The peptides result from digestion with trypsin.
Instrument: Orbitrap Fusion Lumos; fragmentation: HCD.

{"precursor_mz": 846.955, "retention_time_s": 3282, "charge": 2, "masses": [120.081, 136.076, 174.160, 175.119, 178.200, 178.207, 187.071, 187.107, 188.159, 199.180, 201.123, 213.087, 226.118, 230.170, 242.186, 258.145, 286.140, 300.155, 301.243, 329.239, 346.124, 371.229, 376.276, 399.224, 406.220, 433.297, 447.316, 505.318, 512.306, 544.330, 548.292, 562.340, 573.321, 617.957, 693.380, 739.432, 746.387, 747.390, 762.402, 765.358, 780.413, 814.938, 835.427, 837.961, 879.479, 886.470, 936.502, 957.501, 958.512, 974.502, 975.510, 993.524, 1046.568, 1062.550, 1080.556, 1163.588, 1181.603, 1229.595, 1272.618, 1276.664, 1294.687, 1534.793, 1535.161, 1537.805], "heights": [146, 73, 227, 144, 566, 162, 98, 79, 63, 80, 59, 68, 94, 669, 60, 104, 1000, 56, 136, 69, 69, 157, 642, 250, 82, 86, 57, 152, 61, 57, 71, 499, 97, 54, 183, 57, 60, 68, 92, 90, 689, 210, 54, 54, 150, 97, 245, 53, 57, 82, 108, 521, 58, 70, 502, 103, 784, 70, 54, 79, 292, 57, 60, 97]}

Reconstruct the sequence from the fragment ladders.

The neutral mass of the precursor (m/z 846.955, 2+) is 1691.895 Da.

y series (read from the C-terminus; start 19.018, water plus a proton):
y1 376.276: +357.258 = K(+229.16)
y2 505.318: +129.042 = E
y3 562.340: +57.022 = G
y4 693.380: +131.040 = M
y5 780.413: +87.033 = S
y6 879.479: +99.066 = V
y7 936.502: +57.023 = G
y8 993.524: +57.022 = G
y9 1080.556: +87.032 = S
y10 1181.603: +101.047 = T
y11 1294.687: +113.084 = L/I
Between the last y ion and the whole peptide (MH+): 398.22 = a gap (residues unknown)

The b series goes from the N-terminus, and its starting value is a proton (1.007):
b 187.071: +186.064 = a gap that could be W, or A + D, or E + G
b 286.140: +99.069 = V
b 399.224: +113.084 = L/I
b 512.306: +113.082 = L/I

Combined: <186.064>VLLTSGGVSMGEK[+229.1629]. These steps give only the mass of each gap. L = Leu or Ile.

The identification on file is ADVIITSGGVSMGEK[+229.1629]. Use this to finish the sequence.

Gap 186.064 -> AD (186.064)
Peptide mass: 1691.897 Da (calculated).

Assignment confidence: 99%
What each peak is: 187.07 b2 | 187.11 int. VS | 230.17 cleaved tag | 258.15 a3 | 286.14 b3 | 371.23 a4 | 376.28 y1 | 399.22 b4 | 505.32 y2 | 512.31 b5 | 544.33 y3-H2O | 562.34 y3 | 693.38 y4 | 762.40 y5-H2O | 780.41 y5 | 879.48 y6 | 936.50 y7 | 975.51 y8-H2O | 993.52 y8 | 1062.55 y9-H2O | 1080.56 y9 | 1163.59 y10-H2O | 1181.60 y10 | 1294.69 y11